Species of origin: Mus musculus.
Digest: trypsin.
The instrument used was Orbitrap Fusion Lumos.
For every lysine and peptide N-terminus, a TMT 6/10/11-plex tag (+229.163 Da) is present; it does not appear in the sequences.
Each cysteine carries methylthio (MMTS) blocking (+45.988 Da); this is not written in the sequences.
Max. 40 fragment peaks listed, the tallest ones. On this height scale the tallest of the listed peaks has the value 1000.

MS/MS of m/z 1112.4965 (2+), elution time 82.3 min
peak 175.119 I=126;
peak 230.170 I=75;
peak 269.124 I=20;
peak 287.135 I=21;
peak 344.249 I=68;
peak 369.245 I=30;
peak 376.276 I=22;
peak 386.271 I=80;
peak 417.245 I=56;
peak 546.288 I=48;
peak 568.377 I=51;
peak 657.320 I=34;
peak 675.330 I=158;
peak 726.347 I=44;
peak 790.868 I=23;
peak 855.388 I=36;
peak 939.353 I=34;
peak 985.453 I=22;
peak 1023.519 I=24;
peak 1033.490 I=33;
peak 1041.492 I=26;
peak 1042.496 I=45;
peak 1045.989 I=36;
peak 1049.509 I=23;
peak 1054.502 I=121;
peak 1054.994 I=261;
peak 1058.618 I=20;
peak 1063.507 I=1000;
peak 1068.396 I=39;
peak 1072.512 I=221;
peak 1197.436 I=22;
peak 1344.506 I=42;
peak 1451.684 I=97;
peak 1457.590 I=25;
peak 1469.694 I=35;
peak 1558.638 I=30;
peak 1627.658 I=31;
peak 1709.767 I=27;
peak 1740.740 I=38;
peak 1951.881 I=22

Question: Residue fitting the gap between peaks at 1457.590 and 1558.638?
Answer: Gap of 101.048 observed, consistent with residue mass 101.048 for threonine (T).

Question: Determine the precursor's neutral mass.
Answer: 2222.978 Da, where the mass equals 2 times (m/z − 1.00728).

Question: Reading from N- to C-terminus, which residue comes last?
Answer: It is arginine (R).

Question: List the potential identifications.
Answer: RLS[Phospho]TIFEECDEELER 98%

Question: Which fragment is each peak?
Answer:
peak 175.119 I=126 [y1];
peak 230.170 I=75 [tag ion];
peak 269.124 I=20 [?];
peak 287.135 I=21 [y2-NH3];
peak 344.249 I=68 [?];
peak 369.245 I=30 [?];
peak 376.276 I=22 [?];
peak 386.271 I=80 [b1];
peak 417.245 I=56 [y3];
peak 546.288 I=48 [y4];
peak 568.377 I=51 [b3-H3PO4];
peak 657.320 I=34 [y5-H2O];
peak 675.330 I=158 [y5];
peak 726.347 I=44 [b10-H3PO4++];
peak 790.868 I=23 [b11-H3PO4++];
peak 855.388 I=36 [b12-H3PO4++];
peak 939.353 I=34 [y7];
peak 985.453 I=22 [?];
peak 1023.519 I=24 [?];
peak 1033.490 I=33 [?];
peak 1041.492 I=26 [?];
peak 1042.496 I=45 [?];
peak 1045.989 I=36 [?];
peak 1049.509 I=23 [?];
peak 1054.502 I=121 [?];
peak 1054.994 I=261 [?];
peak 1058.618 I=20 [b7-H3PO4];
peak 1063.507 I=1000 [precursor-H3PO4++];
peak 1068.396 I=39 [y8];
peak 1072.512 I=221 [?];
peak 1197.436 I=22 [y9];
peak 1344.506 I=42 [y10];
peak 1451.684 I=97 [b10-H3PO4];
peak 1457.590 I=25 [y11];
peak 1469.694 I=35 [?];
peak 1558.638 I=30 [y12];
peak 1627.658 I=31 [y13-H3PO4];
peak 1709.767 I=27 [b12-H3PO4];
peak 1740.740 I=38 [y14-H3PO4];
peak 1951.881 I=22 [b14-H3PO4]

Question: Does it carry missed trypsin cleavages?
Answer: After R1; 1 in total.

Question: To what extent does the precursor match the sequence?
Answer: That is an error of -0.3 ppm, since the calculated m/z is 1112.4969.